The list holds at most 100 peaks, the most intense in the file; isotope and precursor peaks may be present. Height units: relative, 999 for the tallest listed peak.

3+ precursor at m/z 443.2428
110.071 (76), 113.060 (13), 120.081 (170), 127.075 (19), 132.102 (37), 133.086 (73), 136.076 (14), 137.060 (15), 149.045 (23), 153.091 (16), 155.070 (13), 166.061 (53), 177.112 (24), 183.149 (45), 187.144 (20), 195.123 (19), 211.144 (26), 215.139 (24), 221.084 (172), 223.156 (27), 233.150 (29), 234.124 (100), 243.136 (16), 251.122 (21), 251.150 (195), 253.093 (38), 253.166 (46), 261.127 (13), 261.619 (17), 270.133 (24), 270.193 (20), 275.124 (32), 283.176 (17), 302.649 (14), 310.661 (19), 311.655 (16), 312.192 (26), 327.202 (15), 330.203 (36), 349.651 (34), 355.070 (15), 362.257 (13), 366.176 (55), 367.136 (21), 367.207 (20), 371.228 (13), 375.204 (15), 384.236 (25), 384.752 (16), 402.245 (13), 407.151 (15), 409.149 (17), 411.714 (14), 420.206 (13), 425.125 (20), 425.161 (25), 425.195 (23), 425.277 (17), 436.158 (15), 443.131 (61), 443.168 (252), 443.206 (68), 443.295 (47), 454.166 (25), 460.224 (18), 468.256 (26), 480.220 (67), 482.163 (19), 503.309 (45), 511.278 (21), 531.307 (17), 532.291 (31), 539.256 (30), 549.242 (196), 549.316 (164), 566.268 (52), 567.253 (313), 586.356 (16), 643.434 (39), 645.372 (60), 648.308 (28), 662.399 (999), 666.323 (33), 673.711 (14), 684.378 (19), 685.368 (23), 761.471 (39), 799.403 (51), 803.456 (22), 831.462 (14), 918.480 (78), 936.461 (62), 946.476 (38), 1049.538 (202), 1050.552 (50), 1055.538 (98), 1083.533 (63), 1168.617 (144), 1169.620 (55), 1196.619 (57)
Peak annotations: 132.102 y1, 549.316 y4, 662.399 y5, 761.471 y6, 251.150 b2, 366.176 b3, 480.220 b4, 567.253 b5, 666.323 b6, 468.256 b8^2, 1196.619 b10, 375.204 y3-H2O, 531.307 y4-H2O, 532.291 y4-NH3, 645.372 y5-NH3, 549.242 b5-H2O, 275.124 b5-H2O^2, 648.308 b6-H2O, 918.480 b8-NH3, 223.156 a2, 539.256 a5, 1168.617 a10, 253.093 int(HD), 270.193 int(LR), 367.136 int(HDN), 384.236 int(LRN), 454.166 int(HDNS), 110.071 H immonium, 120.081 F immonium, 1169.620 a10 13C
Hits:
* IHDNSVLRNFL (99%)
Modified residues: none
Monoisotopic mass: 1326.7044 Da
Bond coverage: 8 of 10
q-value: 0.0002
Neutral mass: 1326.707 Da
Residues whose order the peaks leave open: I1-H2, N9-F10

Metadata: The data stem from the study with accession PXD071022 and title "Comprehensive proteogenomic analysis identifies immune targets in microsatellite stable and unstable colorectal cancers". Taxonomy: Homo sapiens. The sample: material: primary tumor tissue (colon); clinical group: colorectal adenocarcinoma; extract: HLA class I peptides (W6/32 immunoprecipitation). No enzymatic digestion preceded the measurement of these peptides. Instrument: Orbitrap Ascend.